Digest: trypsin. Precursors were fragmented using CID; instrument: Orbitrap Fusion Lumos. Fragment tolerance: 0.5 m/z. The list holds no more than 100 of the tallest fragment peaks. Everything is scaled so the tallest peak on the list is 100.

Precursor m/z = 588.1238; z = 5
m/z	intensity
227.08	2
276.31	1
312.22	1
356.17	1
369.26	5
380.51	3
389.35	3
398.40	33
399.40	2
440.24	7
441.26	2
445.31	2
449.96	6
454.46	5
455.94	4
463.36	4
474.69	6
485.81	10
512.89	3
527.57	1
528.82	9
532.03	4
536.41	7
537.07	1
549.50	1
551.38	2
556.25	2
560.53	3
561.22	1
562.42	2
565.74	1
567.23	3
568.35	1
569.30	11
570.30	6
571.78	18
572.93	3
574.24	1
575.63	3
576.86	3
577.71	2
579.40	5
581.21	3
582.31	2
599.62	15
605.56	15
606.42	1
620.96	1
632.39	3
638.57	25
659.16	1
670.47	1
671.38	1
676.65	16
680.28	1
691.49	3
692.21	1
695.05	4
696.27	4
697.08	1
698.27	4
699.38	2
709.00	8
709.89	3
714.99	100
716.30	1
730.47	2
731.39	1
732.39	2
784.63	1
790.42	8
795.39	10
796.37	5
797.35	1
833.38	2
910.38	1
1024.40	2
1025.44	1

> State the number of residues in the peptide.
18 residues.

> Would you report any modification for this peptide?
Affirmative: a TMTpro tag on the N-terminus, a TMTpro tag on K1 and a TMTpro tag on K5.

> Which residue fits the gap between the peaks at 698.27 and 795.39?
The difference is 97.12, which corresponds to proline (P), residue mass 97.05.

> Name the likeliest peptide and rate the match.
(tmtpro)-K(tmtpro)STPK(tmtpro)EETVNDPEEAGHR
Certainty: very high

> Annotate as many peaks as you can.
y4 440.24, y5 569.30, y6 698.27, y7 795.39, y7 2+ 398.40, y9 1024.40, y9 2+ 512.89, b3 2+ 463.36, b9 3+ 638.57, b10 3+ 676.65, b11 3+ 714.99, b13 3+ 790.42, y5-H2O 551.38, y4 13C 441.26, y6 13C 699.38, y7 13C 796.37, y9 13C 1025.44

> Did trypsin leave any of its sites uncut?
The enzyme failed to cut after K1 and K5, giving a count of 2.

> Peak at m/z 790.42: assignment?
m/z 790.42 = b13 3+; the first 13 residues (KSTPKEETVNDPE), charge 3+.

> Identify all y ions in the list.
y4, y5, y6, y7 and y9.

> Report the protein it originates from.
Nucleolar protein 56 (NOP56, O00567), residues 536 to 553.